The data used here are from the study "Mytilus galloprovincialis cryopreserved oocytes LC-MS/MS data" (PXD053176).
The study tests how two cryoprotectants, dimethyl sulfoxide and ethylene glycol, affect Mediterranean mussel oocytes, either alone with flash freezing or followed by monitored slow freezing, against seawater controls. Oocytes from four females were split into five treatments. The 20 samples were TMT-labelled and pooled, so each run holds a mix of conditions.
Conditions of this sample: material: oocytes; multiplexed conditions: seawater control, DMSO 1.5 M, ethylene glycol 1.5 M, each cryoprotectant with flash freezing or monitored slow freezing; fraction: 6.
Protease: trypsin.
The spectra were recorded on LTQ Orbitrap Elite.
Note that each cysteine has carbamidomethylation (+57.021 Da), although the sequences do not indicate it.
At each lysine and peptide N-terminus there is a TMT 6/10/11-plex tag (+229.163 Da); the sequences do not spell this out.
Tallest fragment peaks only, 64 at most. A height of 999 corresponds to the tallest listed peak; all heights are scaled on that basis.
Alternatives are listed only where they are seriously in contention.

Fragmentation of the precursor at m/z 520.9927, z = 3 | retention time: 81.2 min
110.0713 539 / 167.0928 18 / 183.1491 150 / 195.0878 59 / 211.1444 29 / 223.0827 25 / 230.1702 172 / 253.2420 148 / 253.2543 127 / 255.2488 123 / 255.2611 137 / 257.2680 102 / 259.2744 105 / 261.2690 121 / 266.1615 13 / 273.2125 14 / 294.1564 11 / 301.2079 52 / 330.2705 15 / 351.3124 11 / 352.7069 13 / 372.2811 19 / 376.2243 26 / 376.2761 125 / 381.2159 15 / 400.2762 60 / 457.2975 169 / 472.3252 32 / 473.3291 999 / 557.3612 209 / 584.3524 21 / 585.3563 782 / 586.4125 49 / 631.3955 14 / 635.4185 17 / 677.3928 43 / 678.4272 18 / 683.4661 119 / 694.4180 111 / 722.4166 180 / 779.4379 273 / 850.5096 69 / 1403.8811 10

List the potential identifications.
AVGQHGVPIPK [0.99]

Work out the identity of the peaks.
110.0713 = immonium H, 167.0928 = int(HG-CO), 183.1491 = int(PI-CO), 195.0878 = int(HG), 211.1444 = int(PI), 230.1702 = cleaved tag, 273.2125 = a1, 294.1564 = int(HGV), 301.2079 = b1, 352.7069 = b5-H2O++, 372.2811 = a2, 376.2761 = y1, 381.2159 = b6-H2O++, 400.2762 = b2, 457.2975 = b3, 473.3291 = y2, 557.3612 = a4, 585.3563 = b4, 586.4125 = y3, 683.4661 = y4, 694.4180 = a5, 722.4166 = b5, 779.4379 = b6

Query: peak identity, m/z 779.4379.
You are looking at b6 at m/z 779.4379, which corresponds to the first 6 residues (AVGQHG), charge 1+.

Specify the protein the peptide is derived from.
Acyl-CoA dehydrogenase family member 10 (MGAL_10B017474, A0A8B6GBP5), residues 332 to 342.

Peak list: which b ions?
b1, b2, b3, b4, b5 and b6.

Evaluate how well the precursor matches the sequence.
Expected m/z 520.9924; deviation +0.6 ppm.